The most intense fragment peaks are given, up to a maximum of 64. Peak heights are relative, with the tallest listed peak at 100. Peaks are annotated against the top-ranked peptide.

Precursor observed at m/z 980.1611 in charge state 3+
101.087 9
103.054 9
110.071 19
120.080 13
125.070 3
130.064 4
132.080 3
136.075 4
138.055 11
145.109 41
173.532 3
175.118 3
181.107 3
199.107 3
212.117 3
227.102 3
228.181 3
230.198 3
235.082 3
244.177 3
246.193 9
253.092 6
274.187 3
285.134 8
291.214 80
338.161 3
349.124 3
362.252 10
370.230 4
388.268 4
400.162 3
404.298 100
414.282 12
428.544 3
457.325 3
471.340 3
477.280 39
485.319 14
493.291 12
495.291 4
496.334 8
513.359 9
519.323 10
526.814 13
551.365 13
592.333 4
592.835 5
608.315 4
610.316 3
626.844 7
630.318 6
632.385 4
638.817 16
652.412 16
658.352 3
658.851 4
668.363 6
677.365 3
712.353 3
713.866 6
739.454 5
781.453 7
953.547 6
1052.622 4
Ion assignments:
imm(H)	110.071
imm(F)	120.080
whole tag	145.109
internal-PE-CO	199.107
internal-PE	227.102
a1	230.198
internal-HD	253.092
y1-NH3	274.187
internal-FH	285.134
y1	291.214
b5++	370.230
internal-FHD	400.162
y2	404.298
b7++	477.280
b3-NH3	496.334
b3	513.359
b8++	526.814
y3	551.365
b9++	592.333
b9++ isotope	592.835
y9++	638.817
y4	652.412
y10++	712.353
b11-H2O++	713.866
b5	739.454
y5	781.453
b7	953.547
b8	1052.622
Possible peptides: {"(+144.10)-LVRPEVDVMC(+57.02)TAFHDNEETFLK(+144.10)": "very high, 99%"}
Modifications: an iTRAQ 4-plex tag on the N-terminus, carbamidomethylation on C10 and an iTRAQ 4-plex tag on K22
Calculated monoisotopic mass: 2937.4608 Da
Protein's organism: Homo sapiens

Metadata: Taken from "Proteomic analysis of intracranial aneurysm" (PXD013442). Taxon: Homo sapiens. Experimental condition: material: brain vessel tissue; groups in itraq mix: control and three intracranial aneurysm subgroups (pooled). Enzyme used for proteolysis: trypsin. The instrument was LTQ Orbitrap, and the fragmentation method was HCD.